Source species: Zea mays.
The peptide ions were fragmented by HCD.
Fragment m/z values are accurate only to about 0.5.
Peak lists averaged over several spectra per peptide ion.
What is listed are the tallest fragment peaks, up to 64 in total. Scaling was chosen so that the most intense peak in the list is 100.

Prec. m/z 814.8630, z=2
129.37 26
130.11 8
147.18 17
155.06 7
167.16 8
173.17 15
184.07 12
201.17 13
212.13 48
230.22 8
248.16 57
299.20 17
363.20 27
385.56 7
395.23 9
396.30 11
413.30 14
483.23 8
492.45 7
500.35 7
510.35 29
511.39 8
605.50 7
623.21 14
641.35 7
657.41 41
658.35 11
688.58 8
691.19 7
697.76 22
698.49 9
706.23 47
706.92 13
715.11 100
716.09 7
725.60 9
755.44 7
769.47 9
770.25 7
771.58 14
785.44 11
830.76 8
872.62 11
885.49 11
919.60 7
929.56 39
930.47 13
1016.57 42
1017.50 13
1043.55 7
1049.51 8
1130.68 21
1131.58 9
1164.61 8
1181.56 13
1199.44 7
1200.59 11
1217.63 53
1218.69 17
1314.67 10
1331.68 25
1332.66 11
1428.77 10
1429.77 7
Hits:
#1 AEPNSNSGSQFFDTK 99%
PTMs: none | Formula: C69H101N19O27 | Theoretical neutral mass: 1627.7114 Da | Order taken from the database: A1-E2
Assigned peaks: 715.11 y13 2+, 248.16 y2, 1217.63 y11, 1016.57 y9, 657.41 y5, 929.56 y8, 510.35 y4, 363.20 y3, 1331.68 y12, 1130.68 y10, 147.18 y1, 1218.69 y11 M+1, 173.17 a2, 201.17 b2, 930.47 y8 M+1, 1017.50 y9 M+1, 872.62 y7, 785.44 y6, 1200.59 y11-NH3, 1332.66 y12 M+1, 658.35 y5 M+1, 1428.77 y13, 1314.67 y12-NH3, 395.23 b4-NH3, 1131.58 y10 M+1, 230.22 y2-H2O, 511.39 y4 M+1, 130.11 y1-NH3, 1429.77 y13 M+1, 492.45 y4-H2O